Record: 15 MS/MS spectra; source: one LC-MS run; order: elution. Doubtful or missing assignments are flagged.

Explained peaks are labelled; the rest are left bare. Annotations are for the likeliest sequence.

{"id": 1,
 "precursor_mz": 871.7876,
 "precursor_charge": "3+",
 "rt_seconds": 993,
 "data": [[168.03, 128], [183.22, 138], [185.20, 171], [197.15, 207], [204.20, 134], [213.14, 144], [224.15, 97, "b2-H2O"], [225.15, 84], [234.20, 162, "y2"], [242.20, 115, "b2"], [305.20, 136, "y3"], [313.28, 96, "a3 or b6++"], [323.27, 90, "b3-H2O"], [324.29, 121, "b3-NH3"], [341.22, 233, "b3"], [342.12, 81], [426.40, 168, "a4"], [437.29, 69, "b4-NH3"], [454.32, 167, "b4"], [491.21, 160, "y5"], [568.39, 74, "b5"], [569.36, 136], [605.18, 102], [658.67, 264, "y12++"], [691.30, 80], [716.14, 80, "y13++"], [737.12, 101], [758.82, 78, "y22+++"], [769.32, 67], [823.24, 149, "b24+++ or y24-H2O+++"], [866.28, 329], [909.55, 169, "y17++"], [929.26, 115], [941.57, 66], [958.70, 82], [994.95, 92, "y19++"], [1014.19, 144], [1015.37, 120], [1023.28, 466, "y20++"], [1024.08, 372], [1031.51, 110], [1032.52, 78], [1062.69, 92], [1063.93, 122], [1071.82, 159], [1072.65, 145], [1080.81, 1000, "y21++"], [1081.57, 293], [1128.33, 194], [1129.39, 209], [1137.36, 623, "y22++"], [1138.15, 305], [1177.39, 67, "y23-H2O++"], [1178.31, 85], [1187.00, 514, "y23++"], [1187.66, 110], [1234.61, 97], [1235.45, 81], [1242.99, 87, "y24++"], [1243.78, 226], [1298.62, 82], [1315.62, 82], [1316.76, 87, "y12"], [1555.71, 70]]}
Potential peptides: {"KLVINGGNGTVEDRKPSELN[Deamidated]GEASK": 0.45, "KLVINGGN[Deamidated]GTVEDRKPSELNGEASK": 0.10, "KLVIN[Deamidated]GGNGTVEDRKPSELNGEASK": 0.05}
These differ only in where the modification sits.
Precursor neutral mass: 2612.341 Da

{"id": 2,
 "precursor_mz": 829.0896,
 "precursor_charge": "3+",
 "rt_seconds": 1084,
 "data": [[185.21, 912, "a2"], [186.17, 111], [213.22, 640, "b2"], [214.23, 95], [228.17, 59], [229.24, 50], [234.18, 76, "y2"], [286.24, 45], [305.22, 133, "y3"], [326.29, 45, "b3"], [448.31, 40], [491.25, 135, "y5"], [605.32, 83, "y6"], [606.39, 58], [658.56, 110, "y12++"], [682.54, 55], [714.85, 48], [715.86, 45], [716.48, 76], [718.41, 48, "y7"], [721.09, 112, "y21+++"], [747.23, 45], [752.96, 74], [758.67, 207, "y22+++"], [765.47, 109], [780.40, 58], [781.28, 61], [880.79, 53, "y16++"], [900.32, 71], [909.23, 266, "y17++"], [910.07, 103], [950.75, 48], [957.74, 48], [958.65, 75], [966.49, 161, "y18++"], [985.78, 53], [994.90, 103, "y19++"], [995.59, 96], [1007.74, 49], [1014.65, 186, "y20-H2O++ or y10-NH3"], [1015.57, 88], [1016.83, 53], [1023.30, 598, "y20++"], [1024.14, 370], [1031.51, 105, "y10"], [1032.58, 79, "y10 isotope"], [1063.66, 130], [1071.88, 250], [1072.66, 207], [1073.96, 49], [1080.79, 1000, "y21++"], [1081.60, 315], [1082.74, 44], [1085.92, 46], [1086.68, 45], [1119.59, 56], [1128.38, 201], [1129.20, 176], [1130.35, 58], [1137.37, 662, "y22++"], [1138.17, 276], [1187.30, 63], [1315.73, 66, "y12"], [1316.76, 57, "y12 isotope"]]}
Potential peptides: {"LVINGGN[Deamidated]GTVEDRKPSELNGEASK": 0.80}
Precursor neutral mass: 2484.247 Da

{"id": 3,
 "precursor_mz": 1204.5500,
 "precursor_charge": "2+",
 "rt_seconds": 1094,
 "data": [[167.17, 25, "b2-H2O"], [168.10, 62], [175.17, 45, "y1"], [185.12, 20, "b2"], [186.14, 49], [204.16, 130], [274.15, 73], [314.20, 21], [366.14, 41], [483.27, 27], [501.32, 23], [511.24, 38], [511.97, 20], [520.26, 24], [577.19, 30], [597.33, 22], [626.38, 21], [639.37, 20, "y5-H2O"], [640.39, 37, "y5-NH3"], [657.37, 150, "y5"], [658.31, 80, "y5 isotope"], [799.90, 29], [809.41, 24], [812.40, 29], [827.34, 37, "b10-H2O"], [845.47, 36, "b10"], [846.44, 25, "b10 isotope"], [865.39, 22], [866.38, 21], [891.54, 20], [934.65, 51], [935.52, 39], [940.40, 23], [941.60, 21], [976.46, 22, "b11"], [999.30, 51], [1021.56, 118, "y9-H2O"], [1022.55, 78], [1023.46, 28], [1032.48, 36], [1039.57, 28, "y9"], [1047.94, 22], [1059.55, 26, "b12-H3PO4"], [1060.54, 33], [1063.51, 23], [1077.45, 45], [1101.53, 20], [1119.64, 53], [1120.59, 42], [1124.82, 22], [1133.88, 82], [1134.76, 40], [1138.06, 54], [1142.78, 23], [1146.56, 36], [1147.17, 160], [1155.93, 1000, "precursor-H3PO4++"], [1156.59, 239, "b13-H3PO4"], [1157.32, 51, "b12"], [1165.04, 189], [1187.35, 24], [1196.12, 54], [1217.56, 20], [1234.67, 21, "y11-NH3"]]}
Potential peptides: {"ALEAGGSTSAMT[Phospho]PDSPPTPTQRR": 0.40, "ALEAGGSTSAMTPDSPPT[Phospho]PTQRR": 0.40, "ALEAGGSTSAMTPDS[Phospho]PPTPTQRR": 0.10}
These differ only in where the modification sits.
From protein: Interferon gamma receptor 1 (Ifngr1, P15261); Location: 356-378; Precursor neutral mass: 2407.085 Da

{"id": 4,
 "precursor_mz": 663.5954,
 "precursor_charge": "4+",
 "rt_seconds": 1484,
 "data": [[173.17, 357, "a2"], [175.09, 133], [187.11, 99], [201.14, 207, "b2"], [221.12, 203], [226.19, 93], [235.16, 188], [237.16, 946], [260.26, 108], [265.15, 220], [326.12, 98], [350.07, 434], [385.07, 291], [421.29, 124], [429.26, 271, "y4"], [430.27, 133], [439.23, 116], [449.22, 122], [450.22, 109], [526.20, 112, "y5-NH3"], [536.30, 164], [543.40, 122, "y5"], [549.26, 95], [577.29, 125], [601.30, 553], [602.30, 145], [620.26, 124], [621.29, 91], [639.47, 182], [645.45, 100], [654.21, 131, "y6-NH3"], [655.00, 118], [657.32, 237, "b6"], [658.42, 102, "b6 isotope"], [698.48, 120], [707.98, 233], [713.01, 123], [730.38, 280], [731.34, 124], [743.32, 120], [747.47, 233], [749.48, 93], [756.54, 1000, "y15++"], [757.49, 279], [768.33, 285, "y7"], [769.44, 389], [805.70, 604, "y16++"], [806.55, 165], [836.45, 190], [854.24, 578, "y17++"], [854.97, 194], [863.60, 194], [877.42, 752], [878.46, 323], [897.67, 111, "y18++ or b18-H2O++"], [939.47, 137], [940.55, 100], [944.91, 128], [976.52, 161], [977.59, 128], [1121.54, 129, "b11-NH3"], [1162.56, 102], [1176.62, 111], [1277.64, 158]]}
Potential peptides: {"SLINQTLSSPPPPHGDLGAPQNPNAK at M+1": 0.95}
Modified residues: none; Share of listed intensity explained: 30%; From protein: Integrin beta-4 (Itgb4, A2A863); Location: 1113-1138; Precursor neutral mass: 2650.352 Da (M+1 peak)

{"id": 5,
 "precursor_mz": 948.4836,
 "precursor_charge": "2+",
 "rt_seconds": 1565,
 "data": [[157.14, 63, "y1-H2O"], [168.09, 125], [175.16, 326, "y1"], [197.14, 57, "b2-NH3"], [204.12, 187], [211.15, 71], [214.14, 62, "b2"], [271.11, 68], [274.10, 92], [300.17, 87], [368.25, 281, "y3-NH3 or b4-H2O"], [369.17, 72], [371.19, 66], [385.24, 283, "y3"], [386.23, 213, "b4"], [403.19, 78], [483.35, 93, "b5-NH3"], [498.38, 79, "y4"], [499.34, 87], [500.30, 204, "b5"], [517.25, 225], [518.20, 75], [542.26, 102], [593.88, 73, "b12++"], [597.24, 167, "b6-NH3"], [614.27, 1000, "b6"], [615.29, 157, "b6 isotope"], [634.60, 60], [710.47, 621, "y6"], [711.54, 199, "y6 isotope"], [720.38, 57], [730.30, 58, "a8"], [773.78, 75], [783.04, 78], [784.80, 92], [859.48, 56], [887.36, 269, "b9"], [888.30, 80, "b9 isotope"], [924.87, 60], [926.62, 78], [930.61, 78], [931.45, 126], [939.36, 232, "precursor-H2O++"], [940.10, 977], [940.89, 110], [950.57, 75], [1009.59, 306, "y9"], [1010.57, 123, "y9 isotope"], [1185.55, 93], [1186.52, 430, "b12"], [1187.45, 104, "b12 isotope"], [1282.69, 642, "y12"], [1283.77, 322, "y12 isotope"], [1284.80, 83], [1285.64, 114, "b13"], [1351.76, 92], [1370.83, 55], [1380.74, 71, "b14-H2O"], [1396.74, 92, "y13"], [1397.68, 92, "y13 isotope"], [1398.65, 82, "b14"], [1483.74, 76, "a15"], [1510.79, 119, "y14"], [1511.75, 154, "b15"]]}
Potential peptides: {"RGGN[Deamidated]NNGSEPSDVIIPLR": 0.80, "RGGNNN[Deamidated]GSEPSDVIIPLR": 0.15}
These differ only in where the modification sits.
From protein: Ephrin-B2 (Efnb2, P52800); Location: 280-297; Precursor neutral mass: 1894.953 Da

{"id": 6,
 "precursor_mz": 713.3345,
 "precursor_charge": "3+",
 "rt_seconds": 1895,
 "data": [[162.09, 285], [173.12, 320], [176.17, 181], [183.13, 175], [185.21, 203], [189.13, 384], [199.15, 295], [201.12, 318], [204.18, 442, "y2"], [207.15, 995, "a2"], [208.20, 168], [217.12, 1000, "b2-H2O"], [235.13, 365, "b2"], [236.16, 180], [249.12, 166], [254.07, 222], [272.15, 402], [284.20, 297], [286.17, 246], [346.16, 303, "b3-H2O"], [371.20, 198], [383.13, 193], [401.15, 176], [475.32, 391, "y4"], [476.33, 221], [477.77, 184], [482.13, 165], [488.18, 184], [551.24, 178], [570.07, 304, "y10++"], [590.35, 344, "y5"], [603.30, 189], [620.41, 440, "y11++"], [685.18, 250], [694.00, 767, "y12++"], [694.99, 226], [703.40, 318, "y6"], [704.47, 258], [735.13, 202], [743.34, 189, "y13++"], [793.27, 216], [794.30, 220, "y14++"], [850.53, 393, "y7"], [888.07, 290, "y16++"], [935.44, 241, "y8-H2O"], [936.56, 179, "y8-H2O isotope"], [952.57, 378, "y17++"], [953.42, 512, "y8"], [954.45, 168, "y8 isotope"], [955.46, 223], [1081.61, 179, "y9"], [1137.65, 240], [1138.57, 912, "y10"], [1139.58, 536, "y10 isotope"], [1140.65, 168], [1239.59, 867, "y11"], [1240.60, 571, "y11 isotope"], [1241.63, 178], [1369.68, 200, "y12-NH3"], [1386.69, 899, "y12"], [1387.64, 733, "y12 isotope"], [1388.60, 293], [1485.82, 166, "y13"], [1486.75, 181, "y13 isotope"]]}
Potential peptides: {"FSESTTVFTGQCFIDRN[Deamidated]GK": 0.99}
Modified residues: deamidation on N17; Share of listed intensity explained: 63%; From protein: Avidin (AVD, P02701); Location: 96-114; Precursor neutral mass: 2136.982 Da

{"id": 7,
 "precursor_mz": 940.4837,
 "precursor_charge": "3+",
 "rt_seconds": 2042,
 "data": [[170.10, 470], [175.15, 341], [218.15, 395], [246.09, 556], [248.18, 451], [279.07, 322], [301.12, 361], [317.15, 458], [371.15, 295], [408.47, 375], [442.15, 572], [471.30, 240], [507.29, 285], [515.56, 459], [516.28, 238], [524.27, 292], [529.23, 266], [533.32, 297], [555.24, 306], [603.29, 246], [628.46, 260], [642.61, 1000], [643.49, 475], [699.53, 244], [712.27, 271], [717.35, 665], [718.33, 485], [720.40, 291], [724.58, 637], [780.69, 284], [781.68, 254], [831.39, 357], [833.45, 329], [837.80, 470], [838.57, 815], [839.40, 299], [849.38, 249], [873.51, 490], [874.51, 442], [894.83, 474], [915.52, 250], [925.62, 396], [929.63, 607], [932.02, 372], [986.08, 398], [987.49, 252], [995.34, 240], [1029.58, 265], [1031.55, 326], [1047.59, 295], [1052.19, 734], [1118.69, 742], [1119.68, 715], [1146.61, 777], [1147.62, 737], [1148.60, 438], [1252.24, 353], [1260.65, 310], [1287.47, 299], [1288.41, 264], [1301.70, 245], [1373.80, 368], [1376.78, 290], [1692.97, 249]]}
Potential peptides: no peptide assigned
Precursor neutral mass: 2818.429 Da

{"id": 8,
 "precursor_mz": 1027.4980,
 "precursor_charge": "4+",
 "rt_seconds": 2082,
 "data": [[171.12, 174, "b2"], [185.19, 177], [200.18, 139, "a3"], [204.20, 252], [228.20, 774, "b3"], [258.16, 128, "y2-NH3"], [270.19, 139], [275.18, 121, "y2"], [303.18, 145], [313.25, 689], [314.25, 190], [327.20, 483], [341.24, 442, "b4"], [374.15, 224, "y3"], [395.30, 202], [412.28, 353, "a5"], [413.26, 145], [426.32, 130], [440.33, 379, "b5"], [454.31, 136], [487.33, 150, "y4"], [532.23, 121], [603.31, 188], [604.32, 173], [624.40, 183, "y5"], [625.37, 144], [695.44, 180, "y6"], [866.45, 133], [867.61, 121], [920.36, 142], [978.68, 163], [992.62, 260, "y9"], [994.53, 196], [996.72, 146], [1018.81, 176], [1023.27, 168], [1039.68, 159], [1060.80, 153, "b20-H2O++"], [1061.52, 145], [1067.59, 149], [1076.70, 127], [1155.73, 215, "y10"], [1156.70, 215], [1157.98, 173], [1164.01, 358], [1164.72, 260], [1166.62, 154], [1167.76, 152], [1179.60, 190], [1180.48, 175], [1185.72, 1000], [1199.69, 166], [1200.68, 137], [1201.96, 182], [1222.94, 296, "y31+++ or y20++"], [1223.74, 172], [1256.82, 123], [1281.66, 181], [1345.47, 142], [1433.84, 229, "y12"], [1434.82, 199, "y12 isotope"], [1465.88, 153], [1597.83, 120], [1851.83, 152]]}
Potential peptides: {"LGGIVLPNDGQCHLENNVYTM[Oxidation]SHYYDYPSIAHLVQK at M+2": 0.80}
Precursor neutral mass: 4105.963 Da (M+2 peak)

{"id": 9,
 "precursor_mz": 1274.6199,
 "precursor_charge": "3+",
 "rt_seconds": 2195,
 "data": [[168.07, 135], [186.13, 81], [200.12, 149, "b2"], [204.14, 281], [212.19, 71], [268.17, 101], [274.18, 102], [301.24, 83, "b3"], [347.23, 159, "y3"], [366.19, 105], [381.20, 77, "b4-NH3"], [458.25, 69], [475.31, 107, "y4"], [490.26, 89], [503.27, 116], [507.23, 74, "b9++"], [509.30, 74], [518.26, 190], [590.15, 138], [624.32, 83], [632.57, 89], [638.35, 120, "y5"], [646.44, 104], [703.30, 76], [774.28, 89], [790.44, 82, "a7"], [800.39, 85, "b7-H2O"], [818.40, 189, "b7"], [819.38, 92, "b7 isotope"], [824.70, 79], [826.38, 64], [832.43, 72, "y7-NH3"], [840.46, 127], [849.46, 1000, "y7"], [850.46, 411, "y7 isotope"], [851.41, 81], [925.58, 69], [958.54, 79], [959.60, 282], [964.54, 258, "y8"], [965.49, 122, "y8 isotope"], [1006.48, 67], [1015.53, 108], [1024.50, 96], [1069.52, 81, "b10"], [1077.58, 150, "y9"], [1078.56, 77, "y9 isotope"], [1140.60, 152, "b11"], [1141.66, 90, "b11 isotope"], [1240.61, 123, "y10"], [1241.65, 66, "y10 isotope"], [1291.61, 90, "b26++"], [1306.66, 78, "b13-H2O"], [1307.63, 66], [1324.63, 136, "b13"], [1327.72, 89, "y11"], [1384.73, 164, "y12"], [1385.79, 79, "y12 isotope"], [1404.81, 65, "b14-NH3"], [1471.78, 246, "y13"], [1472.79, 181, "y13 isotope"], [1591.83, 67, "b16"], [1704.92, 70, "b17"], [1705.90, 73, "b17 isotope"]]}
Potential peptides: {"AQTPPWHPPGAPSPGLLQDSDSLSGSYLDPNYQSIK at M+1": 0.95}
Modified residues: none; Share of listed intensity explained: 62%; From protein: Myelin regulatory factor (Myrf, Q3UR85); Location: 317-352; Precursor neutral mass: 3820.838 Da (M+1 peak)

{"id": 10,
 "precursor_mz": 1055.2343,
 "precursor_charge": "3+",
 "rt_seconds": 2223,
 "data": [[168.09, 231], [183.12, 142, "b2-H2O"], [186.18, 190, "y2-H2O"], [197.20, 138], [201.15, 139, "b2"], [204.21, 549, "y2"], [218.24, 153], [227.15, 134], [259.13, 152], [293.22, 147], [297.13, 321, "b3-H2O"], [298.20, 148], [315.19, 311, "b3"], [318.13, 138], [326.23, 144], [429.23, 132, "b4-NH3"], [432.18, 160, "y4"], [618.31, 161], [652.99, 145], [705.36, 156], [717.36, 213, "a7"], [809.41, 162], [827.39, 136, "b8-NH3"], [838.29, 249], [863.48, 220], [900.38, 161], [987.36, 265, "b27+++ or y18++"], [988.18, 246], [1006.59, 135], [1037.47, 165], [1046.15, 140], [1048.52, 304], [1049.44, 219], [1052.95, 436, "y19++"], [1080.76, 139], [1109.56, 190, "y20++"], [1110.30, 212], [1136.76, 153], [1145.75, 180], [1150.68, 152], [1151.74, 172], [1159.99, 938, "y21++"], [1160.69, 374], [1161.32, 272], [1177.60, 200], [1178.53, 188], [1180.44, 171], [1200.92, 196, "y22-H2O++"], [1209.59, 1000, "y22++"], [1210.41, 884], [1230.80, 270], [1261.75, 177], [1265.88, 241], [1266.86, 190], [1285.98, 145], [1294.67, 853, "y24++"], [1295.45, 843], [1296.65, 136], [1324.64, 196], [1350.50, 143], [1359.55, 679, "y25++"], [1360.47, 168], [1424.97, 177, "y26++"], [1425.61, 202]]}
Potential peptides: {"EANMEGIVTIMGLKPETRYSVRLAALN[Deamidated]GK at M+1": 0.85}
Modified residues: deamidation on N27; Share of listed intensity explained: 42%; From protein: Neural cell adhesion molecule 1 (Ncam1, P13595); Location: 555-583; Precursor neutral mass: 3162.681 Da (M+1 peak)

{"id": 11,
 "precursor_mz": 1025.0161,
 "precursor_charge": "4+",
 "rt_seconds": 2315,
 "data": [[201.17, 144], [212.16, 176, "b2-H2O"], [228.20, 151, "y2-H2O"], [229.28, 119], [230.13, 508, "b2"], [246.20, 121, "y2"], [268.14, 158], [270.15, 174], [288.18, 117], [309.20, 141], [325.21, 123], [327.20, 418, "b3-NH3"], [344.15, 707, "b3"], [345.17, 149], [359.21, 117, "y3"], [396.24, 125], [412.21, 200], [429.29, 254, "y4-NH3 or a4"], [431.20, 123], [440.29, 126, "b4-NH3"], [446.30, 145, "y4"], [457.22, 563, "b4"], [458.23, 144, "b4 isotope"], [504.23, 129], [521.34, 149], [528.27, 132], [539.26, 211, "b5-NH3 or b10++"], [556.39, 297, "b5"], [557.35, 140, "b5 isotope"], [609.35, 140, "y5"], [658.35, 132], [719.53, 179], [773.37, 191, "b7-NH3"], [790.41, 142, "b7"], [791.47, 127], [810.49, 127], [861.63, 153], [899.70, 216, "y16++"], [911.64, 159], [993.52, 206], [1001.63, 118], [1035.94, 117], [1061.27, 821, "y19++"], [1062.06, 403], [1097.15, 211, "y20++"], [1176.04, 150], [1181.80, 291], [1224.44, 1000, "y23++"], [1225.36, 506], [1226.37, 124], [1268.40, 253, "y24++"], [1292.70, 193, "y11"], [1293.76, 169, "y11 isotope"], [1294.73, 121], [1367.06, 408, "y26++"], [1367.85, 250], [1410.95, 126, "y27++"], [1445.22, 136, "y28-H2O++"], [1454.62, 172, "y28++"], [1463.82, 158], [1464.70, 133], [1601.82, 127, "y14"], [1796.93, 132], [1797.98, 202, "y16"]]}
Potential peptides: {"DNNIVYASISLSSPTSPGTAPNLPVHGN[Deamidated]PQEETVYSIVK": 0.55, "DNNIVYASISLSSPTSPGTAPNLPVHGNPQ[Deamidated]EETVYSIVK": 0.25}
These differ only in where the modification sits.
Precursor neutral mass: 4096.035 Da

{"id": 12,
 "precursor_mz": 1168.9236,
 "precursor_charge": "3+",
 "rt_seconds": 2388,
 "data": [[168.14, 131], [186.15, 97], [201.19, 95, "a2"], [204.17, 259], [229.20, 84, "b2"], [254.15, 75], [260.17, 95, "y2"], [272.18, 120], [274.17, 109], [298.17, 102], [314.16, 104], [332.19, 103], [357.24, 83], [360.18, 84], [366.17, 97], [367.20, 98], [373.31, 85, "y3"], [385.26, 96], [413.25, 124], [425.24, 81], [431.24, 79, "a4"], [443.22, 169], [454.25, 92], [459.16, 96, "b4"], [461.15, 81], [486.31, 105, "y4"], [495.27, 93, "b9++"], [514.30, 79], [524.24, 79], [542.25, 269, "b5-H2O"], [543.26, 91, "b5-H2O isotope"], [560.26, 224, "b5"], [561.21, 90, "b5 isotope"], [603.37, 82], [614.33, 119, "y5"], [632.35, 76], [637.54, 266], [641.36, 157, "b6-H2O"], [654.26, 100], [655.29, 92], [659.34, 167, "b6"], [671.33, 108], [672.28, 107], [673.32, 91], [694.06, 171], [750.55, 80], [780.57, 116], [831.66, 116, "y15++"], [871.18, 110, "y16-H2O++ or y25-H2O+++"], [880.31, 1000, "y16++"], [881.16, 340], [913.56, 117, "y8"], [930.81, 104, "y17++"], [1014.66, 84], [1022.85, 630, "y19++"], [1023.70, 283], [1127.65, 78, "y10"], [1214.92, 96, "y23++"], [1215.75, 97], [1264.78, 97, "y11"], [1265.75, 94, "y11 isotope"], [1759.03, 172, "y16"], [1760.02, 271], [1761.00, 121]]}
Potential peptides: {"VEDDTVICNSPSSIPSTPPGQDHVDVSIQLLLK at M+1": 0.80}
Precursor neutral mass: 3503.749 Da (M+1 peak)

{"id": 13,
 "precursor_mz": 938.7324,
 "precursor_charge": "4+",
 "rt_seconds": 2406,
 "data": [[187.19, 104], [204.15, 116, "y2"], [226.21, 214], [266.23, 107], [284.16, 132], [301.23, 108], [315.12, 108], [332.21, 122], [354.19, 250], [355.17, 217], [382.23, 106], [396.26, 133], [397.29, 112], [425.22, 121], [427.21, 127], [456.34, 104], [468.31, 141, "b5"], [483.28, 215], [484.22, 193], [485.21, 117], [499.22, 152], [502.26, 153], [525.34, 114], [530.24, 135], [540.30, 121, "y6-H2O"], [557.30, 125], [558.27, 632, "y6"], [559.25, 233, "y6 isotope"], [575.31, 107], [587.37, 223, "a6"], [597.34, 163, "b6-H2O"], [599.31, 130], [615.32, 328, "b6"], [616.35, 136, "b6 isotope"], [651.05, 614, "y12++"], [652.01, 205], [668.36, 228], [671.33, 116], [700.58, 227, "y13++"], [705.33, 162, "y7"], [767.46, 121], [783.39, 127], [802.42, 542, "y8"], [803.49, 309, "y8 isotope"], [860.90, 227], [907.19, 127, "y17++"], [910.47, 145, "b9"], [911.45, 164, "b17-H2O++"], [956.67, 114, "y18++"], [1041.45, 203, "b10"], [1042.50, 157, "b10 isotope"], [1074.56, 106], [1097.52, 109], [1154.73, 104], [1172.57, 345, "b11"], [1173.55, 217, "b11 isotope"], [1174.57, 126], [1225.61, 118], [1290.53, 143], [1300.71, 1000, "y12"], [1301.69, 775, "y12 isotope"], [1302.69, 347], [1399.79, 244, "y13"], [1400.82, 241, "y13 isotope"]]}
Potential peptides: {"LPSVAFPPTMMPQQEGQVAQTIVPTYHPFPASVGK at M+1": 0.85}
Modified residues: none; Share of listed intensity explained: 58%; From protein: Neurogenic locus notch homolog protein 2 (Notch2, O35516); Location: 2350-2384; Precursor neutral mass: 3750.900 Da (M+1 peak)

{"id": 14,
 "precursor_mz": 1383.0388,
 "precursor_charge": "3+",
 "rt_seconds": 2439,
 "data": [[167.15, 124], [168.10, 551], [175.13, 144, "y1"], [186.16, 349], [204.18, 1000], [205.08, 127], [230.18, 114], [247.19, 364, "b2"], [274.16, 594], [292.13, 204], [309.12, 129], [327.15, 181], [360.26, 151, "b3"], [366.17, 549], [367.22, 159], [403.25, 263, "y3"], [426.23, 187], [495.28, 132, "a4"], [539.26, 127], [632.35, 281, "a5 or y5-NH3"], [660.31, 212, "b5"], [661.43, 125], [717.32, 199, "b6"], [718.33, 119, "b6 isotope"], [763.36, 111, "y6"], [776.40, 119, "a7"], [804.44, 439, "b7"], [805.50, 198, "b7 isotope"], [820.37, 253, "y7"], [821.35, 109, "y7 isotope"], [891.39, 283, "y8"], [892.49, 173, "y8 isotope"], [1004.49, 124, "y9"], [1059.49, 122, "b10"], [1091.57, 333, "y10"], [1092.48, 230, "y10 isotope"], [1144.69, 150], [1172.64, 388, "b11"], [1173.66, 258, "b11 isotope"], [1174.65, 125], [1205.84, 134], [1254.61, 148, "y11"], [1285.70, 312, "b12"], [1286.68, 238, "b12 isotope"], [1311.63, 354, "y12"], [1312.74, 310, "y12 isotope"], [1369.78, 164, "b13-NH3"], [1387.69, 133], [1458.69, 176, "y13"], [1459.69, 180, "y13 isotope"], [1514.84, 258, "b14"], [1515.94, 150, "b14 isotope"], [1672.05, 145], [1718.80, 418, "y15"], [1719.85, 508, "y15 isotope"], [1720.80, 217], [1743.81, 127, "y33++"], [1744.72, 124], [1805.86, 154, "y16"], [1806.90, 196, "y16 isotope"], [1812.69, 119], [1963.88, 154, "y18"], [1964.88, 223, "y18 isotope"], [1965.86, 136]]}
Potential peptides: {"VFIYHGSPTGIITKPTQVLEGTSPYFGYSIAGNMDLDR at M+2": 0.70, "VFIYHGSPTGIITKPTQ[Deamidated]VLEGTSPYFGYSIAGNMDLDR at M+1": 0.20}
Either deamidation, or the instrument picked a heavier isotope.
From protein: Integrin alpha-6 (Itga6, Q61739); Location: 407-444; Precursor neutral mass: 4146.095 Da (M+2 peak)

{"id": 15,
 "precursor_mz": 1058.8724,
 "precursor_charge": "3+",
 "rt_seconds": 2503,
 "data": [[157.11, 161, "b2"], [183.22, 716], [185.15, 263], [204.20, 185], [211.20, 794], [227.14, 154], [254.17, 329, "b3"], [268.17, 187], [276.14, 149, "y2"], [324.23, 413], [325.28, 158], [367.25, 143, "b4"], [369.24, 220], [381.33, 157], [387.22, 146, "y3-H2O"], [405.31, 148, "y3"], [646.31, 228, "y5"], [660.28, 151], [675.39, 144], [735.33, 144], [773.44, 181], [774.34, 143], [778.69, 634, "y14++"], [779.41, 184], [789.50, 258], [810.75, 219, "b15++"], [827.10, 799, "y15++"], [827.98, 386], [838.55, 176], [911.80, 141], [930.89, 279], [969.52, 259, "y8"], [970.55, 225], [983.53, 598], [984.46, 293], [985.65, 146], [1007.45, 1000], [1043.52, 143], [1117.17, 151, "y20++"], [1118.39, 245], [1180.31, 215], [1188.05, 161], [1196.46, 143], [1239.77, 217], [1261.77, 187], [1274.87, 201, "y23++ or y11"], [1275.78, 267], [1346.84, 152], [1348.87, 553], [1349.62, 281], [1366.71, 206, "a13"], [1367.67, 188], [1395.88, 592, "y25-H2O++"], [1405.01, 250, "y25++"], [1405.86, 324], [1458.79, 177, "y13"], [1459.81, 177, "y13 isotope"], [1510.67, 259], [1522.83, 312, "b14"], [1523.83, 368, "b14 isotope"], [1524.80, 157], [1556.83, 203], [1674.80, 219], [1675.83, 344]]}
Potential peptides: {"GVPIIFADELDDSKPPPSSSMPLILQEEK plus a sodium ion in place of a proton (+21.982 Da), site not determined": 0.40}
Precursor neutral mass: 3173.595 Da

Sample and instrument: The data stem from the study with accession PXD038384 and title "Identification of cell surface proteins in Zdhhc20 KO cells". Sample species: Mus musculus. ZDHHC20, a palmitoyl transferase found in an shRNA screen to promote the metastatic outgrowth of pancreatic cancer cells, was knocked out by CRISPR/Cas9 in mouse pancreatic cancer cells. The cell surface proteome of the knockout cells was compared with that of the parental cells. Sample conditions: material: pancreatic cancer cells; genotype: wild type (parental); extract: cell surface biotinylation enrichment. The proteins underwent trypsin digestion. Instrument: Orbitrap Fusion Lumos, HCD. The fragment scans are low resolution (about ±0.5 m/z).